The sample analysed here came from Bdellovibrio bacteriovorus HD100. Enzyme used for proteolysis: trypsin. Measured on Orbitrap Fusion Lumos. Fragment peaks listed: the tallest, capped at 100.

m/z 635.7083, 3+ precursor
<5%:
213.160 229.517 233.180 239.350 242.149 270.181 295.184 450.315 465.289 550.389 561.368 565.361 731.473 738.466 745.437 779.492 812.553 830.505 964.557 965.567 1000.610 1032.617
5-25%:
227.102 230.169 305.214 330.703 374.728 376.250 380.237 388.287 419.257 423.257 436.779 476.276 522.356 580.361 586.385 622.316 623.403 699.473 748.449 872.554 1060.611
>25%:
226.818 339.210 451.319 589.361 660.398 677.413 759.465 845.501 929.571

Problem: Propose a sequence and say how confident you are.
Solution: (+304.21)-NGLAVLGMPAPEK(+304.21) - 99%

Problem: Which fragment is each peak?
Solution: y1 +K(+304.21) 451.319, y2 +E 580.361, y3 +P 677.413, y3++ 339.210, y4 +A 748.449, y4++ 374.728, y5 +P 845.501, y5++ 423.257, b1 +(+304.21)-N 419.257, b2 +G 476.276, b3 +L 589.361, b4 +A 660.398, b5 +V 759.465, b6 +L 872.554, b7 +G 929.571, b8 +M 1060.611, a3 561.368, a5 731.473, a8 1032.617, internal VL 213.160, internal PE 227.102, internal GLA 242.149, internal VLG 270.181, whole tag 305.214

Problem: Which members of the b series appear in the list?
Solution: b1, b2, b3, b4, b5, b6, b7 and b8.

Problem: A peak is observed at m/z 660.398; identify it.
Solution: It is b4 at m/z 660.398: the first 4 residues (NGLA), charge 1+.